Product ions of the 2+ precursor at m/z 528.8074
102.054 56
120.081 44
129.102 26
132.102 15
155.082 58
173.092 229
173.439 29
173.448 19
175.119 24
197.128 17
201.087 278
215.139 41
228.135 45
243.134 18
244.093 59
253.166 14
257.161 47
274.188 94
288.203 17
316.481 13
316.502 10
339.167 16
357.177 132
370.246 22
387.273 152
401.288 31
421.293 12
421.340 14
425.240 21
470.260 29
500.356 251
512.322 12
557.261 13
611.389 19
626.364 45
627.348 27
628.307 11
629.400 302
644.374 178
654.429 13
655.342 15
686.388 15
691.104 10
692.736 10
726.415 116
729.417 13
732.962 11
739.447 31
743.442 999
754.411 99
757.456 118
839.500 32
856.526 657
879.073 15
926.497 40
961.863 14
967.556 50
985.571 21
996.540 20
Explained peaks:
102.054 Imm-E
173.092 a2
201.087 b2
215.139 EI-CO internal
228.135 IN internal
243.134 EI internal
244.093 NE internal
257.161 y2-NH3
274.188 y2
339.167 EIN-H2O internal
357.177 EIN internal
370.246 y3-NH3
387.273 y3
470.260 INEI internal
500.356 y4
512.322 EIIR internal
557.261 b5
611.389 y5-H2O
629.400 y5
726.415 y6-NH3
743.442 y6
839.500 y7-NH3
856.526 y7
967.556 y8-H2O
985.571 y8
Possible identities: {"AEINEIIRV": 0.99}
Modifications: none
Elemental formula: C46H81N13O15
Backbone bonds with an ion: 7 of 8
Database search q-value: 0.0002
Precursor neutral mass: 1055.600 Da
Order not shown by the fragments: R8-V9

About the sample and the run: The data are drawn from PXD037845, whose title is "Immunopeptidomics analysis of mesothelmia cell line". The sample originates from Homo sapiens. Keep in mind that nobody digested this sample with a protease before measuring it. Tandem mass spectra were obtained on Orbitrap Fusion.